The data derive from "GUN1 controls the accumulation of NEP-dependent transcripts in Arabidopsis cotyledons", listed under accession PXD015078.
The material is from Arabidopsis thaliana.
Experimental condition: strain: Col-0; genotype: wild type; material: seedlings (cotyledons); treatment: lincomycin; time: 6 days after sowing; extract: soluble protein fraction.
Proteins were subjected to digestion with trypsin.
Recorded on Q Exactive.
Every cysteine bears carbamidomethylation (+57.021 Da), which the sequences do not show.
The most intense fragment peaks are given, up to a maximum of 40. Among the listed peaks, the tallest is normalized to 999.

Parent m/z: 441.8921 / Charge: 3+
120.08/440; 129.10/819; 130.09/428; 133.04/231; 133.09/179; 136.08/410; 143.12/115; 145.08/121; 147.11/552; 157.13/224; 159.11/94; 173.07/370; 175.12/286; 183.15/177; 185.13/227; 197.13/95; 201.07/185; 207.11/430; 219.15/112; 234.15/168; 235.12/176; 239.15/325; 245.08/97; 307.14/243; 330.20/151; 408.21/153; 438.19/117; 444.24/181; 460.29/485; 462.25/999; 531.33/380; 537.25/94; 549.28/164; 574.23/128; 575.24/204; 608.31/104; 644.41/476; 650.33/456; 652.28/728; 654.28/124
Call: HPLNPIDESSSK
P(correct): 0.99
Runners-up: none
Calculated mass: 1322.6466 Da; Mass error: +5.9 ppm; Cleavages seen: 6 of 11; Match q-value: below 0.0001; Residues the ladder does not order: H1-N4, P5-I6
Matched peaks:
* 147.11 = y1
* 234.15 = y2
* 408.21 = y4
* 537.25 = y5
* 652.28 = y6
* 462.25 = b4
* 129.10 = y1-H2O
* 130.09 = y1-NH3
* 330.20 = b3-H2O
* 444.24 = b4-H2O